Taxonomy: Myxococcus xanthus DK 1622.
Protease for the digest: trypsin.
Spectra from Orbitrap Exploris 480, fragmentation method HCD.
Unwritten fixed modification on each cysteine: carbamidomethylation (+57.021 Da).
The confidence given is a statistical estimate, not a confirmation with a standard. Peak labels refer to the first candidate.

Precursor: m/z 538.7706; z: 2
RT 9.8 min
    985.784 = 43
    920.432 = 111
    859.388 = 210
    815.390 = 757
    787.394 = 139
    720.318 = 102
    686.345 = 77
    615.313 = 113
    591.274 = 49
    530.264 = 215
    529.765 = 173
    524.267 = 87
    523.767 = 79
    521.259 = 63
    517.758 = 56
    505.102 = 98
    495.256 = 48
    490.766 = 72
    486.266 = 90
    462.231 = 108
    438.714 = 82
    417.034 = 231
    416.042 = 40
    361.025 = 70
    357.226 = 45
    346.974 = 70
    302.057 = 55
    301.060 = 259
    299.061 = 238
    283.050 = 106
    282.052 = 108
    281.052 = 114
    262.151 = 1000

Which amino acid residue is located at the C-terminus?
Arginine (R).

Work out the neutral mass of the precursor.
Subtract 1.00728 from the m/z and multiply the result by 2: 1075.527 Da.

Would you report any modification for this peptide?
No, none to report.

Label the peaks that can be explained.
y(2) 262.151, y(4) 462.231, y(5) 591.274, y(6) 720.318, y(7)^2 438.714, b(3) 357.226, b(4) 486.266, b(5) 615.313, b(6) 686.345, b(7) 815.390, y(7)-NH3 859.388, a(7) 787.394, precursor-H2O^2 529.765, precursor-NH3^2 530.264

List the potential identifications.
LSREEAESR
Match confidence: near certain

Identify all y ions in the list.
y2, y4, y5, y6 and y7.

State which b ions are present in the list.
b3, b4, b5, b6 and b7.

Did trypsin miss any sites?
n = 1; after R3.